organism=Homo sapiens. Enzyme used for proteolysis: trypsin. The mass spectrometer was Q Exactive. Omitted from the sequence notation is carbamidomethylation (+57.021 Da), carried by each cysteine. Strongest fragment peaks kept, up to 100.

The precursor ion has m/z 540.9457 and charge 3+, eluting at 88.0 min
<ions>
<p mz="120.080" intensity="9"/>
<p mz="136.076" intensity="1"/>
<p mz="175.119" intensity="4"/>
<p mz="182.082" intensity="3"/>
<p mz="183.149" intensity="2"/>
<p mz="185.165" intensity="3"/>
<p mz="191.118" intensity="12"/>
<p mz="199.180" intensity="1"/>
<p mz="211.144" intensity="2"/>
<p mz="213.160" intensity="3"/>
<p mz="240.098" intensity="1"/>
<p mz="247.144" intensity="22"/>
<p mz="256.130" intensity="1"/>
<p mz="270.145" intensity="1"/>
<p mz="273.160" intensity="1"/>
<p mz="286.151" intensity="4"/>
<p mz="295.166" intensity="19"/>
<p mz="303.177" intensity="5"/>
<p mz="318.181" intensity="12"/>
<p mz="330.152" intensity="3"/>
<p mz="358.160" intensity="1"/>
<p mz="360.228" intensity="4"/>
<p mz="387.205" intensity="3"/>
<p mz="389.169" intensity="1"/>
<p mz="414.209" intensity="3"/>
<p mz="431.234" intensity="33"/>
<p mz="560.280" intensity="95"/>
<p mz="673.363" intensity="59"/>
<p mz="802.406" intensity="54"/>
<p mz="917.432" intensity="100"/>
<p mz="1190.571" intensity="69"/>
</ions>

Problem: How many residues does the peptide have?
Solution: 14 residues in total.

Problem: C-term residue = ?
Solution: R, arginine.

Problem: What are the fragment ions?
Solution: 175.119 (y1), 303.177 (y2), 431.234 (y3), 560.280 (y4), 673.363 (y5), 802.406 (y6), 917.432 (y7), 318.181 (b3), 286.151 (y2-NH3), 414.209 (y3-NH3), 191.118 (a2), 185.165 (VL-CO internal), 213.160 (VL internal), 247.144 (FV internal), 358.160 (DEL internal), 360.228 (FVL internal), 389.169 (SSVD internal), 120.080 (imm(F))

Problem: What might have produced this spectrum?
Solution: AFVLSSVDELEQQR
Probability correct: 0.99
Also possible: none found